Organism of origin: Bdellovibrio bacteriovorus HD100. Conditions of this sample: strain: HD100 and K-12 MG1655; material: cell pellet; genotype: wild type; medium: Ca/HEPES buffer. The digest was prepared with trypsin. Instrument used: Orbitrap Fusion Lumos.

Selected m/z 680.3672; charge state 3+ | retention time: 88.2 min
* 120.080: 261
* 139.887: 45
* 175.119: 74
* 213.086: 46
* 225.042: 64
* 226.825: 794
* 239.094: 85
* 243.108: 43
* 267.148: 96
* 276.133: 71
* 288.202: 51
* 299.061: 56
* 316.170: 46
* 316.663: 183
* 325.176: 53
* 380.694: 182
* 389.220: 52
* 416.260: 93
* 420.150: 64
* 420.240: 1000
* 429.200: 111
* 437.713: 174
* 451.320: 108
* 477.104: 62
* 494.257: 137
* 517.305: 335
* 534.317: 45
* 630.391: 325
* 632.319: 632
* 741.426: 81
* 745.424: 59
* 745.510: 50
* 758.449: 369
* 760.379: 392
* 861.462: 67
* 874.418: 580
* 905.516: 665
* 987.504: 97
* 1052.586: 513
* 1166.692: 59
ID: [+304.2071]-DPDQNLFFQITQLR (very strong, 99%)
PTMs: a TMTpro tag on the N-terminus | Molecular formula: C86[13C]7H144N22[15N]2O27 | Monoisotopic mass: 2038.0808 Da | Mass error: -0.5 ppm | Intensity explained: 68% | Bond coverage: 12 of 13 | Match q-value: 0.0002 | Protein match: Cis/trans isomerase (cti, Q6MMH8) | Protein positions: 133-146 | Species: Bdellovibrio bacteriovorus | Observed mass: 2038.080 Da | Residues whose order the peaks leave open: P2-D3
What each peak is:
* 120.080: 261 imm(F)
* 139.887: 45 ?
* 175.119: 74 y1
* 213.086: 46 PD internal
* 225.042: 64 ?
* 226.825: 794 ?
* 239.094: 85 ?
* 243.108: 43 QN internal
* 267.148: 96 ?
* 276.133: 71 FQ internal
* 288.202: 51 y2
* 299.061: 56 ?
* 316.170: 46 ?
* 316.663: 183 ?
* 325.176: 53 ?
* 380.694: 182 ?
* 389.220: 52 ?
* 416.260: 93 y3
* 420.150: 64 ?
* 420.240: 1000 b1
* 429.200: 111 ?
* 437.713: 174 ?
* 451.320: 108 ?
* 477.104: 62 ?
* 494.257: 137 ?
* 517.305: 335 y4
* 534.317: 45 ?
* 630.391: 325 y5
* 632.319: 632 b3
* 741.426: 81 y6-NH3
* 745.424: 59 ?
* 745.510: 50 ?
* 758.449: 369 y6
* 760.379: 392 b4
* 861.462: 67 ?
* 874.418: 580 b5
* 905.516: 665 y7
* 987.504: 97 b6
* 1052.586: 513 y8
* 1166.692: 59 ?